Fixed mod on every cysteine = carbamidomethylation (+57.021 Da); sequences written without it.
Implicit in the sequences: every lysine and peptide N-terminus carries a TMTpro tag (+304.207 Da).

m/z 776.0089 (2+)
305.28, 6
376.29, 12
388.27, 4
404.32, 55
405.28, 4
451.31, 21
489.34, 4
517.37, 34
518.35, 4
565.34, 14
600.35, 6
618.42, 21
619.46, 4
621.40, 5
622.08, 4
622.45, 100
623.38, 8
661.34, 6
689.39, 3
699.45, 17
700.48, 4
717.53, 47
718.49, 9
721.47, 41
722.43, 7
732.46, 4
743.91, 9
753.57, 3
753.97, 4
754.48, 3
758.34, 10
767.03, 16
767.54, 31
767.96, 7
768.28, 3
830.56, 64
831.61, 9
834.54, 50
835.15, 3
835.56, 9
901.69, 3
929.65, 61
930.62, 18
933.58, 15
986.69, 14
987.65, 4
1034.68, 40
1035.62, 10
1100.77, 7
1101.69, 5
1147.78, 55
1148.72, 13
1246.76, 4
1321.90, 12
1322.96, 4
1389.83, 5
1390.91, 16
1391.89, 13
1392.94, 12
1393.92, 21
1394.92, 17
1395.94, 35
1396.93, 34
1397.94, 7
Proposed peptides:
1) VITVLVGNK (prob. 99%)
Mods: only the fixed ones
Elemental formula: C59[13C]14H129N13[15N]4O18
Explained intensity: 73%
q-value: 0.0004
Source protein: Ras-related protein Rab-30 (RAB30, Q15771)
Taxon: Homo sapiens
Residues the ladder does not order: none
Peak labels: a1 376.29; b1 404.32; b1 iso1 405.28; y1 451.31; a2 489.34; b2 517.37; b2 iso1 518.35; y2 565.34; b3-H2O 600.35; b3 618.42; b3 iso1 619.46; y3 622.45; y3 iso1 623.38; b4-H2O 699.45; b4 717.53; b4 iso1 718.49; y4 721.47; y4 iso1 722.43; parent-H2O 2+ 767.03; b5 830.56; b5 iso1 831.61; y5 834.54; a6 901.69; b6 929.65; b6 iso1 930.62; y6 933.58; b7 986.69; b7 iso1 987.65; y7 1034.68; y7 iso1 1035.62; b8 1100.77; b8 iso1 1101.69; y8 1147.78; y8 iso1 1148.72

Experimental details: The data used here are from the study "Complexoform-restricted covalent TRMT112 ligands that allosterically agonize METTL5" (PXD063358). Sample organism: Homo sapiens. Recorded for this sample: strain: Ramos; material: cells; extract: streptavidin enrichment of probe-labelled proteins (protein-directed ABPP); method: TMT multiplex, MS3, Orbitrap; multiplexed conditions: DMSO or competitors FWG-1A, FWG-1B, FWG-2A, FWG-2B (50 µM, 3 h) followed by alkyne probes FWG-3A, FWG-3B, FWG-4A, FWG-4B (10 µM, 1 h); fraction: 01. Enzyme: trypsin. For these spectra the fragmentation method was CID. The fragment scans are low resolution (about ±0.5 m/z).